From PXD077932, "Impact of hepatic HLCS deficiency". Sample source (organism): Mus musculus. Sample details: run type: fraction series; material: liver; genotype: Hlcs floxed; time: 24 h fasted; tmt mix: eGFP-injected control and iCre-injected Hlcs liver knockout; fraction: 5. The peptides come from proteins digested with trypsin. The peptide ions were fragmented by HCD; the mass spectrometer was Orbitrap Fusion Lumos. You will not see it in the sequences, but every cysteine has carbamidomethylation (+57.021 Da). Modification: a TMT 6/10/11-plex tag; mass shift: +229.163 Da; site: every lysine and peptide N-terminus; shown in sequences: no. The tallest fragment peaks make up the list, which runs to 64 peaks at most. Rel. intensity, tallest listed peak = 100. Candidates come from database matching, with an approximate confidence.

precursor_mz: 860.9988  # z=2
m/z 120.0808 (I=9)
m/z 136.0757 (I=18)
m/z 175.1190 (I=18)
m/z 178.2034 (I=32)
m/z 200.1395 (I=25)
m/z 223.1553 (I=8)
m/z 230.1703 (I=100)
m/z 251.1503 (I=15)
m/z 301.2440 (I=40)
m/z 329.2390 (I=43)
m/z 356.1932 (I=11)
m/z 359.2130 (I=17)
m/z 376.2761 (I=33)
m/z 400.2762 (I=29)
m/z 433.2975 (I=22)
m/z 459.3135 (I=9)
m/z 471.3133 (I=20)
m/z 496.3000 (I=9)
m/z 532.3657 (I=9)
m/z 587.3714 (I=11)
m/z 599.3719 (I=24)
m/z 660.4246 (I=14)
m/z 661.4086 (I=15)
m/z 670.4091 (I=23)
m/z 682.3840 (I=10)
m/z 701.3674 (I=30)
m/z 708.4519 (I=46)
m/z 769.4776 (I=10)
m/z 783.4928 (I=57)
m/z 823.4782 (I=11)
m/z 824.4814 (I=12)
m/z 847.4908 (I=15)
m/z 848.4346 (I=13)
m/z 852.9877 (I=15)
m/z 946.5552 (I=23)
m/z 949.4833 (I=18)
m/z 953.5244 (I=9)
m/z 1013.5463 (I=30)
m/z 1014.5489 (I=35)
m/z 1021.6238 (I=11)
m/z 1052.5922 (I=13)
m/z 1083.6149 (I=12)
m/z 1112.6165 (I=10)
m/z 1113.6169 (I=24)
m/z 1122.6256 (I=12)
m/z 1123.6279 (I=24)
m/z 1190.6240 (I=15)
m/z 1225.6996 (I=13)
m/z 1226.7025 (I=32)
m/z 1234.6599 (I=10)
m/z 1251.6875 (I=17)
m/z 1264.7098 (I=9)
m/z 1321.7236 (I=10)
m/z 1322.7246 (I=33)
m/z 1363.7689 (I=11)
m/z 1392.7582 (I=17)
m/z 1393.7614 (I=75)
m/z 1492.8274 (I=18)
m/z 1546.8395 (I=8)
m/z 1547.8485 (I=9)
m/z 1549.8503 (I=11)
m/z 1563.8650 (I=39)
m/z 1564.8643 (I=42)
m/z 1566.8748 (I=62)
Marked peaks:
  175.1190 y1
  496.3000 y4
  708.4519 y6
  823.4782 y7
  1122.6256 y10
  1321.7236 y12
  1392.7582 y13
  329.2390 b1
  400.2762 b2
  471.3133 b3
  599.3719 b4
  670.4091 b5
  769.4776 b6
  1013.5463 b8
  1112.6165 b9
  1225.6996 b10
  301.2440 a1
  230.1703 intact tag
  1014.5489 b8 isotope
Proposed sequence: VAAQAVEDVLHIAR, probability 99%
Mods: only the fixed ones; Formula: C73[13C]4H130N21[15N]O22; Calculated mass: 1719.9835 Da; Error: -0.2 ppm; Explained intensity: 35%; Bonds covered: 11 of 13; Taxon: Mus musculus; Residues whose order the peaks leave open: H11-A13